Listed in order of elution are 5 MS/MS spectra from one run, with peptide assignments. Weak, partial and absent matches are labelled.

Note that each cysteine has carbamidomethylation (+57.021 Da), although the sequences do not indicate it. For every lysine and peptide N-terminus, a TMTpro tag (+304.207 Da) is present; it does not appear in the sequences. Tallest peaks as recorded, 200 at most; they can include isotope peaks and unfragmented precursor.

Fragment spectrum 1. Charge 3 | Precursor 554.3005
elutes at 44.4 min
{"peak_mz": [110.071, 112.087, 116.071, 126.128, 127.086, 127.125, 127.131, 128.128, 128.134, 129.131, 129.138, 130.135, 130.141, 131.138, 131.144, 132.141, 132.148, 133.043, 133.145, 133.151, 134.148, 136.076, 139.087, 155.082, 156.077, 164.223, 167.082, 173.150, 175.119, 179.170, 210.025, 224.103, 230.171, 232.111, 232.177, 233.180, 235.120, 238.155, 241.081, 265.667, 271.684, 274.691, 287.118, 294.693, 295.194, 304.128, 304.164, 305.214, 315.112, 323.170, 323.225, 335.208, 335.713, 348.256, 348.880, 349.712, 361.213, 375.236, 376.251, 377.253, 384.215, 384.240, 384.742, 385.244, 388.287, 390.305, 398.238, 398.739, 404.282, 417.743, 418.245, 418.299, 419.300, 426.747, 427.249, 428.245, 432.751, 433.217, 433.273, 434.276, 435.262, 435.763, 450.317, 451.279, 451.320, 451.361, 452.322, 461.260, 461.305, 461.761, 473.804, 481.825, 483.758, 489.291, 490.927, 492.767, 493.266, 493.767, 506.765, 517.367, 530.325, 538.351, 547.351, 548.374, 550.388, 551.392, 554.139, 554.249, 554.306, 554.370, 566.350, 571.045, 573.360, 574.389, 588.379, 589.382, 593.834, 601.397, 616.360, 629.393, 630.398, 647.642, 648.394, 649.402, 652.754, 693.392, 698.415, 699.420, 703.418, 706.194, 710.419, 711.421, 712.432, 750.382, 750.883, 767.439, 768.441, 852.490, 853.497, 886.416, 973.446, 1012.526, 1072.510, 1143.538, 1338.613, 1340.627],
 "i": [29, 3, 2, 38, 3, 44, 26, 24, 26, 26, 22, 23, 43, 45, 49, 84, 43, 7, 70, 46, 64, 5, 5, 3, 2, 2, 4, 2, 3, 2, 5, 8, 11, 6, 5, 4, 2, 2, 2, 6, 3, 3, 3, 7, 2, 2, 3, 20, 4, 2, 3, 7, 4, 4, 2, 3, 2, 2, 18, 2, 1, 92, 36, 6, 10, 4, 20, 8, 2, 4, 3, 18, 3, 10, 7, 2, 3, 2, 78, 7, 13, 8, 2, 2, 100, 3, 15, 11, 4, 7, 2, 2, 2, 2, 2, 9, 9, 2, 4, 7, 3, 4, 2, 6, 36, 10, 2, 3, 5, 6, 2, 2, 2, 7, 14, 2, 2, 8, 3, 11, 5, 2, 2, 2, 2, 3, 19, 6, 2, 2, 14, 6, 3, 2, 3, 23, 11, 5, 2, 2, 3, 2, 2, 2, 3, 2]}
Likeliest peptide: AGPVS[Phospho]PGCVK at M+1 (confident)
Calculated mass: 1658.8712 Da; Taxon: Homo sapiens
Fragment ions: {"451.320": "y1", "132.141": "reporter ion", "433.273": "b2", "133.145": "reporter ion", "134.148": "reporter ion", "131.144": "reporter ion", "133.151": "reporter ion", "131.138": "reporter ion", "127.125": "reporter ion", "132.148": "reporter ion", "130.141": "reporter ion", "126.128": "reporter ion", "550.388": "y2", "127.131": "reporter ion", "128.134": "reporter ion", "129.131": "reporter ion", "128.128": "reporter ion", "130.135": "reporter ion", "767.439": "y4", "129.138": "reporter ion", "305.214": "cleaved tag", "698.415": "b5-H3PO4", "376.251": "b1", "452.322": "y1 isotope", "710.419": "y3", "629.393": "b4", "768.441": "y4 isotope", "551.392": "y2 isotope", "601.397": "a4", "434.276": "b2 isotope", "133.043": "immonium C(cam)", "711.421": "y3 isotope", "699.420": "b5-H3PO4 isotope", "852.490": "b7-H3PO4", "630.398": "b4 isotope", "348.256": "a1", "315.112": "int PGC", "693.392": "y3-NH3", "530.325": "b3", "432.751": "y5^2", "377.253": "b1 isotope", "593.834": "y9-H3PO4^2", "1012.526": "b8-H3PO4", "853.497": "b7-H3PO4 isotope"}

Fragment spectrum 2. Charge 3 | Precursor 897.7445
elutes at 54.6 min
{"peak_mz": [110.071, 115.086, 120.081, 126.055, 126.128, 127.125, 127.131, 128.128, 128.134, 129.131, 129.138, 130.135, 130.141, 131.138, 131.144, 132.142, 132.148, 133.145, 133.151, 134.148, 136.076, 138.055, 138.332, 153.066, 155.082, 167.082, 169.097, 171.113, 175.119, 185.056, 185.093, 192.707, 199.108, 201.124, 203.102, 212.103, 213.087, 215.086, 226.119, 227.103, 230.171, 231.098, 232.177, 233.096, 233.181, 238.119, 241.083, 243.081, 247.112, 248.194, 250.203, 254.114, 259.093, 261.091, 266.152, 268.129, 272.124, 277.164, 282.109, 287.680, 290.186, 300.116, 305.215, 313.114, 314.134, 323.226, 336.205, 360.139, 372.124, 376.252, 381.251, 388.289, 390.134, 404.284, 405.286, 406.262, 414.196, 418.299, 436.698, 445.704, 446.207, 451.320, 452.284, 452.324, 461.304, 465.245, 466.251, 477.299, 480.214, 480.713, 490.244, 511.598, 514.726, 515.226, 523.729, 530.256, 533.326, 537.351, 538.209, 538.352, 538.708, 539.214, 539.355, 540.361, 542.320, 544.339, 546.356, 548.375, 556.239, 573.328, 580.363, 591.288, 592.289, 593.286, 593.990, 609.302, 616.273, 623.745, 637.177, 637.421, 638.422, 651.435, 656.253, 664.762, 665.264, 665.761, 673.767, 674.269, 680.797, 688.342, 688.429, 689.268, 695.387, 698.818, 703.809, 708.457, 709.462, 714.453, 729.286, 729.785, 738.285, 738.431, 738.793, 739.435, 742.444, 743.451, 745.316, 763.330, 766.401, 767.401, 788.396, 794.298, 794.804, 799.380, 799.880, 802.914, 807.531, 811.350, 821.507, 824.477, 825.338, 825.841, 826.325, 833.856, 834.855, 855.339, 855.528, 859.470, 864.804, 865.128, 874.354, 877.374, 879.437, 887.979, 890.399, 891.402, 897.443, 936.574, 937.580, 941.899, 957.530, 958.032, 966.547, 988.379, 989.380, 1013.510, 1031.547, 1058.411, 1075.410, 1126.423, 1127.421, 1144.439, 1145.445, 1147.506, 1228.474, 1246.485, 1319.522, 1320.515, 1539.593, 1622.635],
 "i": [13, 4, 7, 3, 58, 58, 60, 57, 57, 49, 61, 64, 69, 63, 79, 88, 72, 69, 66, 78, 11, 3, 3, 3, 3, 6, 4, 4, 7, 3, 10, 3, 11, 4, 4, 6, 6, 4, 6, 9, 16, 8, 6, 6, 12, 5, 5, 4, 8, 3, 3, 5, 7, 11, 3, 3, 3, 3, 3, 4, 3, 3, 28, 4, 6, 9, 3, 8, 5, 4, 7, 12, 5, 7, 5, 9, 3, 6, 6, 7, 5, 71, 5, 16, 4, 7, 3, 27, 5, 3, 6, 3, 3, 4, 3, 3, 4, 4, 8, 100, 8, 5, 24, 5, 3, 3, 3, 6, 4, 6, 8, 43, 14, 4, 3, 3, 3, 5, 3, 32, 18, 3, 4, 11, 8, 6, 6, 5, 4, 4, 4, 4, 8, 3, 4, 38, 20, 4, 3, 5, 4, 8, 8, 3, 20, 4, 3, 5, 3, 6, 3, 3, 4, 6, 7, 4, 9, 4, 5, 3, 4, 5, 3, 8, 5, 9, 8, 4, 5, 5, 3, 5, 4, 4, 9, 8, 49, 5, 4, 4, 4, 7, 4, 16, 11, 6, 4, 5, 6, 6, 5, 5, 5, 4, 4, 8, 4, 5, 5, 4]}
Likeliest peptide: CGS[Phospho]PSDSSTTEEMEVAVSK at M+2 (confident)
Calculated mass: 2688.2157 Da; Taxon: Homo sapiens
Fragment ions: {"538.352": "y2", "132.142": "reporter ion", "131.144": "reporter ion", "134.148": "reporter ion", "132.148": "reporter ion", "451.320": "y1", "133.145": "reporter ion", "130.141": "reporter ion", "133.151": "reporter ion", "130.135": "reporter ion", "131.138": "reporter ion", "129.138": "reporter ion", "127.131": "reporter ion", "126.128": "reporter ion", "127.125": "reporter ion", "128.134": "reporter ion", "128.128": "reporter ion", "129.131": "reporter ion", "591.288": "b3-H3PO4", "708.457": "y4", "637.421": "y3", "305.215": "cleaved tag", "539.355": "y2 isotope", "709.462": "y4 isotope", "638.422": "y3 isotope", "988.379": "b6", "452.324": "y1 isotope", "592.289": "b3-H3PO4 isotope", "989.380": "b6 isotope", "807.531": "y5", "890.399": "b6-H3PO4", "855.339": "b5-H2O", "891.402": "b6-H3PO4 isotope", "360.139": "int TEE", "465.245": "b1", "1075.410": "b7", "372.124": "int EEM-H2O", "1145.445": "b8-H2O isotope", "936.574": "y6", "540.361": "y2 2nd isotope", "1144.439": "b8-H2O", "390.134": "int EEM", "689.268": "b3", "1622.635": "b12", "937.580": "y6 isotope", "688.342": "b4-H3PO4", "466.251": "b1 isotope"}

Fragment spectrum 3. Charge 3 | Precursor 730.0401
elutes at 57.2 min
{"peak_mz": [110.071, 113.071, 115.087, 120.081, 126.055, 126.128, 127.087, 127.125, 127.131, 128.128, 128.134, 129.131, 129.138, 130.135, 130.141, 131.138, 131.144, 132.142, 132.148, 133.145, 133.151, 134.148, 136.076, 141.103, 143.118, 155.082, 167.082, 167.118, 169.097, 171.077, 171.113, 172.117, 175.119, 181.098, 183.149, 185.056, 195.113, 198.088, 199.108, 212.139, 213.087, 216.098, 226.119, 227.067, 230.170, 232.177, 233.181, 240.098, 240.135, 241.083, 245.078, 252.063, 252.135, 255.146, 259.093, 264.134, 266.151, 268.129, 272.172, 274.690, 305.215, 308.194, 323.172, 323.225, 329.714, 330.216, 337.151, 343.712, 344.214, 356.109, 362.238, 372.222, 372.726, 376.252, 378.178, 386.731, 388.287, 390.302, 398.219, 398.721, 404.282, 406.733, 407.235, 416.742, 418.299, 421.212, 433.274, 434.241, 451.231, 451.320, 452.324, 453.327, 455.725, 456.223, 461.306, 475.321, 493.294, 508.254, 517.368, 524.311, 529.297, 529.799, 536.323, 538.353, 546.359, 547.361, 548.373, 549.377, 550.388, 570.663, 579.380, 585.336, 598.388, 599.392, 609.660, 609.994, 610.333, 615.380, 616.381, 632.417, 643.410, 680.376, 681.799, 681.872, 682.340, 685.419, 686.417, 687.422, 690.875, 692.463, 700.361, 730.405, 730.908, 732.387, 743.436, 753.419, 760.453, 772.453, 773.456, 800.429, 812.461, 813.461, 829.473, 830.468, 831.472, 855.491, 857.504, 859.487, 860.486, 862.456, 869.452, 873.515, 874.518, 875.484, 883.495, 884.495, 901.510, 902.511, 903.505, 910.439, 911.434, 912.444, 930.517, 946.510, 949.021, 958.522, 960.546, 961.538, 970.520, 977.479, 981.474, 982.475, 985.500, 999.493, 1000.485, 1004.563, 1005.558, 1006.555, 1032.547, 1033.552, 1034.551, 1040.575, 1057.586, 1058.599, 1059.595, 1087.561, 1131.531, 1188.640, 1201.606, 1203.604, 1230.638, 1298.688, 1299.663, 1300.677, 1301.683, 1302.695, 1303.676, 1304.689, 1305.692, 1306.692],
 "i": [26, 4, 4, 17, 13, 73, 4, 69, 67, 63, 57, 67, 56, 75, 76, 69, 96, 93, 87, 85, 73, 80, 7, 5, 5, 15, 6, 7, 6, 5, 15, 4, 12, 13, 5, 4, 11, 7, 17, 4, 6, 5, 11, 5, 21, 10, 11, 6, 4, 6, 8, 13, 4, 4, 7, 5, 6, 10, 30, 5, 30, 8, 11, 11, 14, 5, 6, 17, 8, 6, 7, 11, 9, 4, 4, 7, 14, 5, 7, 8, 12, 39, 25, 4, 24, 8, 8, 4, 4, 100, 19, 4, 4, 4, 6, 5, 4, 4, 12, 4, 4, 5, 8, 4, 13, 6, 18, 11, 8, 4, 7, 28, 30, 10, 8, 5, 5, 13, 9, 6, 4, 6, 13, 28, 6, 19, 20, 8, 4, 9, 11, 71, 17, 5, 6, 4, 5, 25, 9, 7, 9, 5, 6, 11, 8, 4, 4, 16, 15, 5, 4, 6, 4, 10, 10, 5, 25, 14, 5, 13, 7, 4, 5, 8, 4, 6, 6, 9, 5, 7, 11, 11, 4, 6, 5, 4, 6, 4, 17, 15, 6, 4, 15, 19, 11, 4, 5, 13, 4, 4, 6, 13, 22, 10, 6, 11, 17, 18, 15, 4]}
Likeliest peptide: LQS[Phospho]AGSAMPTSSSFK at M+1 (confident)
Calculated mass: 2186.0940 Da; Taxon: Homo sapiens
Fragment ions: {"451.320": "y1", "131.144": "reporter ion", "132.142": "reporter ion", "132.148": "reporter ion", "133.145": "reporter ion", "134.148": "reporter ion", "130.141": "reporter ion", "130.135": "reporter ion", "126.128": "reporter ion", "133.151": "reporter ion", "131.138": "reporter ion", "127.125": "reporter ion", "129.131": "reporter ion", "127.131": "reporter ion", "128.128": "reporter ion", "128.134": "reporter ion", "129.138": "reporter ion", "598.388": "y2", "305.215": "cleaved tag", "772.453": "y4", "901.510": "b7-H3PO4", "418.299": "b1", "686.417": "b4-H3PO4", "452.324": "y1 isotope", "685.419": "y3", "1058.599": "y7 isotope", "120.081": "immonium F", "1032.547": "b8-H3PO4", "859.487": "y5", "1057.586": "y7", "1033.552": "b8-H3PO4 isotope", "860.486": "y5 isotope", "902.511": "b7-H3PO4 isotope", "615.380": "b3-H3PO4", "910.439": "b6-H2O", "1188.640": "y8", "546.359": "b2", "830.468": "b6-H3PO4", "1059.595": "y7 2nd isotope", "981.474": "b7-H2O", "982.475": "b7-H2O isotope", "599.392": "y2 isotope", "773.456": "y4 isotope", "616.381": "b3-H3PO4 isotope", "831.472": "b6-H3PO4 isotope", "687.422": "b4-H3PO4 isotope", "198.088": "int AGS-H2O", "386.731": "y4^2", "911.434": "b6-H2O isotope", "547.361": "b2 isotope", "743.436": "b5-H3PO4", "1230.638": "b10-H3PO4", "999.493": "b7", "1034.551": "b8-H3PO4 2nd isotope", "216.098": "int AGS", "529.799": "y7^2 isotope", "390.302": "a1", "529.297": "y7^2", "912.444": "b6-H2O 2nd isotope", "453.327": "y1 2nd isotope"}

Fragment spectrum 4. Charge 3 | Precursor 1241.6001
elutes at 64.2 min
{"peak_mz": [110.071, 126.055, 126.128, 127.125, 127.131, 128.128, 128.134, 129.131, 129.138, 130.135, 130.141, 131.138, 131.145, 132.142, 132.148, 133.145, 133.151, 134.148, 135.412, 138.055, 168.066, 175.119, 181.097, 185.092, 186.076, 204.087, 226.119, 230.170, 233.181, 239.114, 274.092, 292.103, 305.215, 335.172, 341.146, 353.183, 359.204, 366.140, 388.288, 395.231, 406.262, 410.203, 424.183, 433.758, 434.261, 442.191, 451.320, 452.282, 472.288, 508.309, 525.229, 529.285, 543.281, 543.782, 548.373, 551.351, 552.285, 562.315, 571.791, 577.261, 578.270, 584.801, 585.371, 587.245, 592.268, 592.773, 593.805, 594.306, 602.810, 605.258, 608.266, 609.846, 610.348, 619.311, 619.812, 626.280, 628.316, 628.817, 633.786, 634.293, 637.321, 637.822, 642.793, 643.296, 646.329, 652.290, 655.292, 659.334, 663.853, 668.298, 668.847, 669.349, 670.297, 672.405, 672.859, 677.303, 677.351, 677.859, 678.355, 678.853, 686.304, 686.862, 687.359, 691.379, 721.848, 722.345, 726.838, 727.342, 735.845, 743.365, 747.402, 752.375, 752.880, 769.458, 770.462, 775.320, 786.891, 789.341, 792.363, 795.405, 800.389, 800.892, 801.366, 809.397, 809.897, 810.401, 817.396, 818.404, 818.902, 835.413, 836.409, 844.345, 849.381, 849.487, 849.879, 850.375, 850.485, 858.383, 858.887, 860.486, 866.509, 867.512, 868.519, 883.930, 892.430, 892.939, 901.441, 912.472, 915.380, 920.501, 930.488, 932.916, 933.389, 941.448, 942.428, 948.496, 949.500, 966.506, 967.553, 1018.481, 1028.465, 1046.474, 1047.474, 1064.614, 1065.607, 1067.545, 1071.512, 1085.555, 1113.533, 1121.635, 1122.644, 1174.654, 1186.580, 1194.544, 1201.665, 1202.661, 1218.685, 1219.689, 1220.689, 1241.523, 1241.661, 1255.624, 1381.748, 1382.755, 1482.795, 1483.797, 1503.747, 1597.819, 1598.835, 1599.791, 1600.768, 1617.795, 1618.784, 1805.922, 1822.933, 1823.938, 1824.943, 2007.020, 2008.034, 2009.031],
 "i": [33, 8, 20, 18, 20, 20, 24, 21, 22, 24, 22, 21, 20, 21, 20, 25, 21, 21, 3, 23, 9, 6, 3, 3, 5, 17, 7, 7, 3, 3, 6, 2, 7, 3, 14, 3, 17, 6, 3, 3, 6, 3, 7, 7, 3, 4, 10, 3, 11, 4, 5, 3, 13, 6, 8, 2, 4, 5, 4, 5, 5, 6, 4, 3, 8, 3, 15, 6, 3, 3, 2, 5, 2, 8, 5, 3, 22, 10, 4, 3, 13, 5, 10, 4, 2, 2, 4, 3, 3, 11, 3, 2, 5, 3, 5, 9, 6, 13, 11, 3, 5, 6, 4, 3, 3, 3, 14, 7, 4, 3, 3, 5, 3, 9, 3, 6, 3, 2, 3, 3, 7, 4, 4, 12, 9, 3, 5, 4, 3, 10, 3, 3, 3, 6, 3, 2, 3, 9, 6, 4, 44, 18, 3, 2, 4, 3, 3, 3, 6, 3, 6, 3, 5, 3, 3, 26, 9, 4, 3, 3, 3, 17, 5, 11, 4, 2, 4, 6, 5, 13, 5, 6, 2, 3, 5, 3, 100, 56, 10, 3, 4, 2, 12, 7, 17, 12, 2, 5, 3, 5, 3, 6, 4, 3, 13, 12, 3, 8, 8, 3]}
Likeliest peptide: TSS[Phospho]DSALHTSVMNPSPQDTYPGPTPPSILPSR at M+1 (possible) or TS[Phospho]SDSALHTSVMNPSPQDTYPGPTPPSILPSR at M+1 (possible)
Taxon: Homo sapiens
Fragment ions, assuming the first: {"1218.685": "y12", "1219.689": "y12 isotope", "866.509": "y8", "110.071": "immonium H", "948.496": "b7-H3PO4", "133.145": "reporter ion", "130.135": "reporter ion", "128.134": "reporter ion", "130.141": "reporter ion", "129.138": "reporter ion", "132.142": "reporter ion", "131.138": "reporter ion", "129.131": "reporter ion", "133.151": "reporter ion", "134.148": "reporter ion", "132.148": "reporter ion", "131.145": "reporter ion", "126.128": "reporter ion", "128.128": "reporter ion", "127.131": "reporter ion", "127.125": "reporter ion", "867.512": "y8 isotope", "1046.474": "b7", "1482.795": "y14", "359.204": "y3", "593.805": "b9-H3PO4^2", "341.146": "int PQD", "726.838": "b11-H2O^2", "1121.635": "y11", "1822.933": "y17", "543.281": "b8-H3PO4^2", "637.321": "b10-H3PO4^2", "1823.938": "y17 isotope", "809.397": "b13-H3PO4^2", "1483.797": "y14 isotope", "1381.748": "y13", "1064.614": "y10", "472.288": "y4", "642.793": "b9^2", "835.413": "b6-H3PO4", "1220.689": "y12 2nd isotope", "677.303": "b10-H2O^2", "769.458": "y7", "809.897": "b13-H3PO4^2 isotope", "949.500": "b7-H3PO4 isotope", "858.383": "b13^2", "2007.020": "y19", "592.268": "b8^2", "2008.034": "y19 isotope", "727.342": "b11-H2O^2 isotope", "433.758": "y8^2", "1382.755": "y13 isotope", "305.215": "cleaved tag", "226.119": "int PQ", "849.487": "y8-NH3", "915.380": "b6-H2O", "1617.795": "b13-H3PO4", "175.119": "y1", "686.862": "b11-H3PO4^2", "858.887": "b13^2 isotope", "543.782": "b8-H3PO4^2 isotope", "406.262": "b1", "775.320": "b4", "594.306": "b9-H3PO4^2 isotope", "1085.555": "b8-H3PO4", "1122.644": "y11 isotope", "562.315": "b3-H3PO4", "1597.819": "y15", "637.822": "b10-H3PO4^2 isotope", "752.375": "b12-H3PO4^2", "686.304": "b10^2", "933.389": "b6", "1047.474": "b7 isotope", "1201.665": "y12-NH3", "609.846": "y12^2", "525.229": "int PSPQD", "801.366": "b12^2", "442.191": "int PQDT", "633.786": "b9-H2O^2", "687.359": "b11-H3PO4^2 isotope", "643.296": "b9^2 isotope", "1071.512": "b18-H3PO4^2", "585.371": "y5", "735.845": "b11^2", "1018.481": "a7", "849.381": "b13-H2O^2", "410.203": "int PSPQ", "1805.922": "y17-NH3", "634.293": "b9-H2O^2 isotope", "850.485": "y8-NH3 isotope", "1028.465": "b7-H2O", "770.462": "y7 isotope", "239.114": "int HT", "592.773": "b8^2 isotope", "844.345": "b5-H2O", "2009.031": "y19 2nd isotope", "967.553": "y9", "353.183": "int PGPT", "836.409": "b6-H3PO4 isotope", "1598.835": "y15 isotope", "691.379": "y13^2", "185.092": "int PS", "605.258": "int PQDTY", "752.880": "b12-H3PO4^2 isotope", "434.261": "y8^2 isotope", "672.405": "y6", "901.441": "b15-H3PO4^2", "1202.661": "y12-NH3 isotope", "792.363": "b12-H2O^2", "1824.943": "y17 2nd isotope", "849.879": "b13-H2O^2 isotope", "868.519": "y8 2nd isotope", "626.280": "int PSPQDT", "810.401": "b13-H3PO4^2 2nd isotope", "395.231": "int PPSI", "1503.747": "b12-H3PO4", "850.375": "b13-H2O^2 2nd isotope", "610.348": "y12^2 isotope"}

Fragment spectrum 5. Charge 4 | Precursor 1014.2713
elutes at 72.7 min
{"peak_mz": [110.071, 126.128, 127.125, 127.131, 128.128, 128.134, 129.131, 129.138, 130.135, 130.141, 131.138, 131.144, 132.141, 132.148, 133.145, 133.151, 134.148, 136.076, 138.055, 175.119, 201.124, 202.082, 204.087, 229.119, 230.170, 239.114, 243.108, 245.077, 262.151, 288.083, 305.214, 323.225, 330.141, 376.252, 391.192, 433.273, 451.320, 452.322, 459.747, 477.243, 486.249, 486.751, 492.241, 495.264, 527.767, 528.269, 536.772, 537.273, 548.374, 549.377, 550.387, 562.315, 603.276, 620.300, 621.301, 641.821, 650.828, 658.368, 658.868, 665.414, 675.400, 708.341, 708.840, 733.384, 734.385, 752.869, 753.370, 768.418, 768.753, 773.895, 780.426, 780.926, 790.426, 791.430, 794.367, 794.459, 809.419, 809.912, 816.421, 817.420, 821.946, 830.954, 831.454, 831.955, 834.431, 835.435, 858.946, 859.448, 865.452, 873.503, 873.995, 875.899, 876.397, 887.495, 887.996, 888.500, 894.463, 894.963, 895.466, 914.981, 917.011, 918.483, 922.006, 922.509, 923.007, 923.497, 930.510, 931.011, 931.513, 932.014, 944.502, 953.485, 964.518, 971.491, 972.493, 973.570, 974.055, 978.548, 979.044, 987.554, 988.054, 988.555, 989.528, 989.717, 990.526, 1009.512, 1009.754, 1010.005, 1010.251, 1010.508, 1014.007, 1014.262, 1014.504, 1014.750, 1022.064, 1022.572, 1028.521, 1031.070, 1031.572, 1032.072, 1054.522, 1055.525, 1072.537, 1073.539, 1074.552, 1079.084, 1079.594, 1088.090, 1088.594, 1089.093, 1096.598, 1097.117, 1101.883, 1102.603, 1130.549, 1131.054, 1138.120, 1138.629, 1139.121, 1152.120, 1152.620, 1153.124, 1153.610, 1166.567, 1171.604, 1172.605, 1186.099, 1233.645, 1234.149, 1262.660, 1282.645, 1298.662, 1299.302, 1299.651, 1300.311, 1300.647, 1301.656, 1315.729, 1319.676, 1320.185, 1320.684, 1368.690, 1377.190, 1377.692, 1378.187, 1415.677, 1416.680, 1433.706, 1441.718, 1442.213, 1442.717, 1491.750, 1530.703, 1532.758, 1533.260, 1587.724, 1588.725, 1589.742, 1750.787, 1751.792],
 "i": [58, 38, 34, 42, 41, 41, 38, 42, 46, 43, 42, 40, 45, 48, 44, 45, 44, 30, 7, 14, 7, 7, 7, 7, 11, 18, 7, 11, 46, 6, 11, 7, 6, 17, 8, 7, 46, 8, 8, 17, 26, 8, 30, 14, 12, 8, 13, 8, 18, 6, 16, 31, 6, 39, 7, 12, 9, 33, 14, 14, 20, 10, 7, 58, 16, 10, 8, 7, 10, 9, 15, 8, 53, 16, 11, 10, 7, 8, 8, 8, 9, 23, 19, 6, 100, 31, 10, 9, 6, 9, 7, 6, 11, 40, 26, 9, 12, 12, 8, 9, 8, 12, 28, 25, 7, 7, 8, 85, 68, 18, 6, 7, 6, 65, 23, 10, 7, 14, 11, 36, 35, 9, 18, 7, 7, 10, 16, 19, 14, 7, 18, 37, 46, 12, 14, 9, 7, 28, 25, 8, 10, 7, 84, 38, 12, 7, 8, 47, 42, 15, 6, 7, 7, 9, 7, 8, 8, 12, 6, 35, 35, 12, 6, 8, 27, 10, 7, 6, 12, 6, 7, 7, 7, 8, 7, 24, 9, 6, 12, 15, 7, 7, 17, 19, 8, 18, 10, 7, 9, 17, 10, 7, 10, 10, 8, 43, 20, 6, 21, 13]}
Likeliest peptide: AGELDQALGRPFTLSISNQYGDDEVTHTLQTESR at M+1 (probable)
Calculated mass: 4052.0048 Da; Taxon: Homo sapiens
Fragment ions: {"834.431": "y7", "931.011": "b15^2", "1072.537": "y9", "931.513": "b15^2 isotope", "971.491": "y8", "733.384": "y6", "110.071": "immonium H", "790.426": "b5", "132.148": "reporter ion", "1088.090": "b18^2", "1014.504": "precursor^4 2nd isotope", "262.151": "y2", "130.135": "reporter ion", "133.151": "reporter ion", "132.141": "reporter ion", "133.145": "reporter ion", "134.148": "reporter ion", "1587.724": "y14", "130.141": "reporter ion", "1088.594": "b18^2 isotope", "127.131": "reporter ion", "129.138": "reporter ion", "131.138": "reporter ion", "128.128": "reporter ion", "128.134": "reporter ion", "887.495": "b14^2", "131.144": "reporter ion", "620.300": "y5", "129.131": "reporter ion", "126.128": "reporter ion", "1073.539": "y9 isotope", "1014.262": "precursor^4 isotope", "987.554": "b16^2", "1152.620": "b19^2 isotope", "988.054": "b16^2 isotope", "1152.120": "b19^2", "127.125": "reporter ion", "658.368": "b10^2", "562.315": "b3", "835.435": "y7 isotope", "492.241": "y4", "136.076": "immonium Y", "1031.070": "b17^2", "922.006": "b15-H2O^2", "1171.604": "y10", "486.249": "y8^2", "887.996": "b14^2 isotope", "1031.572": "b17^2 isotope", "922.509": "b15-H2O^2 isotope", "1300.647": "y11", "972.493": "y8 isotope", "830.954": "b13^2", "1750.787": "y15", "1588.725": "y14 isotope", "675.400": "b4", "1377.692": "b23^2 isotope", "1010.005": "precursor-NH3^4 isotope", "831.454": "b13^2 isotope", "239.114": "int TH", "989.528": "b7", "1014.007": "precursor^4", "1415.677": "y12", "932.014": "b15^2 2nd isotope", "1442.213": "b24^2 isotope", "376.252": "b1", "1377.190": "b23^2", "477.243": "y8-H2O^2", "1009.754": "precursor-NH3^4", "791.430": "b5 isotope", "734.385": "y6 isotope", "780.426": "b12^2", "1320.185": "b22^2 isotope", "1089.093": "b18^2 2nd isotope", "1010.251": "precursor-NH3^4 2nd isotope", "978.548": "b16-H2O^2", "1022.064": "b17-H2O^2", "658.868": "b10^2 isotope", "175.119": "y1", "536.772": "y9^2", "1751.792": "y15 isotope", "527.767": "y9-H2O^2", "918.483": "b6", "641.821": "y11-H2O^2", "1319.676": "b22^2", "1153.124": "b19^2 2nd isotope", "1014.750": "precursor^4 3rd isotope", "1074.552": "y9 2nd isotope", "1234.149": "b20^2 isotope", "245.077": "int DE", "979.044": "b16-H2O^2 isotope", "794.367": "y14^2", "305.214": "cleaved tag", "876.397": "y15^2 isotope", "1532.758": "y27^2", "1172.605": "y10 isotope", "1416.680": "y12 isotope", "1009.512": "precursor-H2O^4", "708.341": "y12^2", "1442.717": "b24^2 2nd isotope", "1054.522": "y9-H2O", "1530.703": "y13", "1102.603": "b8", "821.946": "b13-H2O^2", "650.828": "y11^2", "988.555": "b16^2 2nd isotope", "1301.656": "y11 isotope", "1441.718": "b24^2", "888.500": "b14^2 2nd isotope", "1022.572": "b17-H2O^2 isotope", "816.421": "y7-H2O", "486.751": "y8^2 isotope", "817.420": "y7-H2O isotope", "1378.187": "b23^2 2nd isotope", "537.273": "y9^2 isotope", "780.926": "b12^2 isotope", "391.192": "y3", "1533.260": "y27^2 isotope", "1079.594": "b18-H2O^2 isotope", "1032.072": "b17^2 2nd isotope", "528.269": "y9-H2O^2 isotope", "1079.084": "b18-H2O^2", "202.082": "int SN", "243.108": "int NQ", "621.301": "y5 isotope", "708.840": "y12^2 isotope", "1320.684": "b22^2 2nd isotope", "1055.525": "y9-H2O isotope", "201.124": "int LS", "923.007": "b15-H2O^2 2nd isotope", "229.119": "int LD", "990.526": "b7 isotope", "1282.645": "y11-H2O", "433.273": "b2", "953.485": "y8-H2O", "1010.508": "precursor-NH3^4 3rd isotope", "603.276": "y5-NH3", "330.141": "int SNQ", "875.899": "y15^2", "1233.645": "b20^2", "1315.729": "b10", "288.083": "int GDD", "831.955": "b13^2 2nd isotope"}

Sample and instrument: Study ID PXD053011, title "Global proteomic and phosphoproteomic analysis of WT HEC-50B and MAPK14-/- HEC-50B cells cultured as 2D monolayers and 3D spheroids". The sample comes from Homo sapiens. The sample: strain: HEC-50B; material: cells; time: 12 days culture; extract: phosphopeptides (Fe-NTA enrichment); mixed conditions: wild type and MAPK14 knockout, 2D monolayer and 3D spheroid; fraction: 4. Proteolysis was carried out with trypsin. MS2 spectra: HCD, acquired on Orbitrap Exploris 480.